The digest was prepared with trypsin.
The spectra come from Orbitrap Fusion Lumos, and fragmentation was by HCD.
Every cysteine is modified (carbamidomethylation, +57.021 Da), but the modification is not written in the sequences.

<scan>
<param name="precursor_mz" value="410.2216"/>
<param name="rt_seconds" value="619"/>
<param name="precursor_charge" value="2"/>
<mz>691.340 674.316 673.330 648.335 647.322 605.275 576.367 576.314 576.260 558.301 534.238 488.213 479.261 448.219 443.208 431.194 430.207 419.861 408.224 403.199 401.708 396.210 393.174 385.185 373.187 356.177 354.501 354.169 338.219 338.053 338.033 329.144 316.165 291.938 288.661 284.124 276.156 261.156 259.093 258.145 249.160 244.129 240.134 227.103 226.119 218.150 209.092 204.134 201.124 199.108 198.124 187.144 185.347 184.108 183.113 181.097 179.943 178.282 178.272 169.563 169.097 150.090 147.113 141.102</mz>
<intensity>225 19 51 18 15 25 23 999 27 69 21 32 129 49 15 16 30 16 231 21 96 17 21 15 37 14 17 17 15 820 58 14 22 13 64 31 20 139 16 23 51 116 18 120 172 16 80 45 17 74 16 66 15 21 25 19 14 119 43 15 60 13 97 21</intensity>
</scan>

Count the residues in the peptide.
The peptide is 8 residues long.

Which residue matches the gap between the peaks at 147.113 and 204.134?
Observed 57.021, residue mass 57.021, matched to glycine (G).

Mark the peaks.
{"y1+ +K": 147.11, "y2+ +G": 204.13, "y3+ +G": 261.16, "y4+ +F": 408.22, "y5+ +A": 479.26, "y5++": 240.13, "y6+ +P": 576.31, "y6++": 288.66, "y7+ +D": 691.34, "b2+ +KD": 244.13, "b7+": 673.33, "y7-NH3+": 674.32, "b2-H2O+": 226.12, "b2-NH3+": 227.10, "prec-NH3++": 401.71, "PA-CO internal": 141.10, "PA internal": 169.10, "DPA internal": 284.12, "PAF internal": 316.17, "PAFG internal": 373.19, "PAFGG internal": 430.21, "DPAF internal": 431.19}

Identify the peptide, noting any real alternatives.
#1 KDPAFGGK [very high]

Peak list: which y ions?
y1, y2, y3, y4, y5, y6 and y7.

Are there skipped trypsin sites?
Yes, 1: after K1.